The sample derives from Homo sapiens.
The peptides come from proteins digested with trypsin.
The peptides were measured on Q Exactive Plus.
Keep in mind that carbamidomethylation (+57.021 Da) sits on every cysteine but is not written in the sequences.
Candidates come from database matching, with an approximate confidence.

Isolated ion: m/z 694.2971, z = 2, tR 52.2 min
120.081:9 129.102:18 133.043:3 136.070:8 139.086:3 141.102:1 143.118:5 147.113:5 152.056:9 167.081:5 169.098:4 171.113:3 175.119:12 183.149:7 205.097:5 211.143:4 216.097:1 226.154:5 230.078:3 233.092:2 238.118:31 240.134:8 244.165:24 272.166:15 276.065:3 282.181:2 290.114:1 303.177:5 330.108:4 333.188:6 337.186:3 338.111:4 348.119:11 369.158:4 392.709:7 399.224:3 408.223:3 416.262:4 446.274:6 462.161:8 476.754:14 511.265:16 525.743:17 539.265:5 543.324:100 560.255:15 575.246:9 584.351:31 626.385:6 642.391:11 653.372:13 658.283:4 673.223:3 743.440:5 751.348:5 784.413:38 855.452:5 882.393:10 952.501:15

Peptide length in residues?
12 residues in total.

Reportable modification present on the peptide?
Yes, namely phosphorylation on S3 and phosphorylation on S7.

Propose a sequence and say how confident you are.
GLS(ph)PAMS(ph)PALQR
Confidence: 99%

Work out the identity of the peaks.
{"143.12": "a2", "171.11": "b2", "175.12": "y1", "240.13": "b3-H3PO4", "282.18": "int. PAL", "303.18": "y2", "337.19": "b4-H3PO4", "338.11": "b3", "392.71": "y7-H3PO4(2+)", "408.22": "b5-H3PO4", "416.26": "y3", "476.75": "y9-H3PO4(2+)", "525.74": "y9(2+)", "539.27": "b6-H3PO4", "560.26": "y10-H3PO4(2+)", "584.35": "y5", "653.37": "y6-H3PO4", "751.35": "y6", "784.41": "y7-H3PO4", "855.45": "y8-H3PO4", "882.39": "y7", "952.50": "y9-H3PO4"}